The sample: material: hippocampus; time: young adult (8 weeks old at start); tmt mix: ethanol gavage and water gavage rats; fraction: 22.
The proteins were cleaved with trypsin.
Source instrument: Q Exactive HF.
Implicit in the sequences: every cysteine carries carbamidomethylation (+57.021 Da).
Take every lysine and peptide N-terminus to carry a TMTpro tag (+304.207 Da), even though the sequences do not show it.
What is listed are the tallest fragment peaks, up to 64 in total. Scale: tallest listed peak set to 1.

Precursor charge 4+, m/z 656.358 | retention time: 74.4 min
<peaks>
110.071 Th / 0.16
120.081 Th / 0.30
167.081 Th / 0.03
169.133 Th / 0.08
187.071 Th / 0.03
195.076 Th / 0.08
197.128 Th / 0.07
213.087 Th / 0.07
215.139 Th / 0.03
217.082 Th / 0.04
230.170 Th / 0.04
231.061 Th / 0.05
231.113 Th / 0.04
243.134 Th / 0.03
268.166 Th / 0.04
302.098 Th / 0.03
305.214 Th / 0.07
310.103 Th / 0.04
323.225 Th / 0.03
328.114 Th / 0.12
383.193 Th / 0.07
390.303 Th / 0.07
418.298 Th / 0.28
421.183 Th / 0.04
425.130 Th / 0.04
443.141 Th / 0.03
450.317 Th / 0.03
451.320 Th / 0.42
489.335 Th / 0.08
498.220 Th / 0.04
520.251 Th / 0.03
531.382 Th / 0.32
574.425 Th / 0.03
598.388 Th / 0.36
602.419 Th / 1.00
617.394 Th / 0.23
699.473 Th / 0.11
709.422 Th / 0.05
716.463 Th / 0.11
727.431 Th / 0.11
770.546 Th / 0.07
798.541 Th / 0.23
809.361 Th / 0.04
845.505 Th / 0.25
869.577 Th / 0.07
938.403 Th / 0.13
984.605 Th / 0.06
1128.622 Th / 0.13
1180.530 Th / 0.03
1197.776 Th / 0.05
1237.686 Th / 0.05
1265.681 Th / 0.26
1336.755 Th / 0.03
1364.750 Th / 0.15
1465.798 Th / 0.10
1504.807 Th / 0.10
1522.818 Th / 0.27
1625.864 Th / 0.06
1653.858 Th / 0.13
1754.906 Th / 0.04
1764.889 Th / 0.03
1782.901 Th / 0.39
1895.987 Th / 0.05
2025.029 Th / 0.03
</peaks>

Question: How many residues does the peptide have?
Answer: Number of residues: 18.

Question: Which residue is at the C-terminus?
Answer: Lysine, i.e. K.

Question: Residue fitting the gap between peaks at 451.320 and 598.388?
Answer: Taking the difference yields 147.068, in agreement with phenylalanine (F), residue mass 147.068.

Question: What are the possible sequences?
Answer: LAQVEPGEHVTGMELEFK - 99%

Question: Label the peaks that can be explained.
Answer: 451.32 = y1; 598.39 = y2; 727.43 = y3; 418.30 = b1; 489.34 = b2; 617.39 = b3; 716.46 = b4; 845.51 = b5; 1128.62 = b8; 1265.68 = b9; 1364.75 = b10; 1465.80 = b11; 1522.82 = b12; 1653.86 = b13; 1782.90 = b14; 1895.99 = b15; 2025.03 = b16; 709.42 = y3-H2O; 1504.81 = b12-H2O; 1764.89 = b14-H2O; 390.30 = a1; 1237.69 = a9; 1336.76 = a10; 1625.86 = a13; 1754.91 = a14; 187.07 = internal-GE; 215.14 = internal-EL-CO; 243.13 = internal-EL; 383.19 = internal-VEPG; 421.18 = internal-PGEH; 520.25 = internal-PGEHV; 110.07 = immonium H; 120.08 = immonium F; 305.21 = tag ion

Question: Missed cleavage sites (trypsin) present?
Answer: There are none.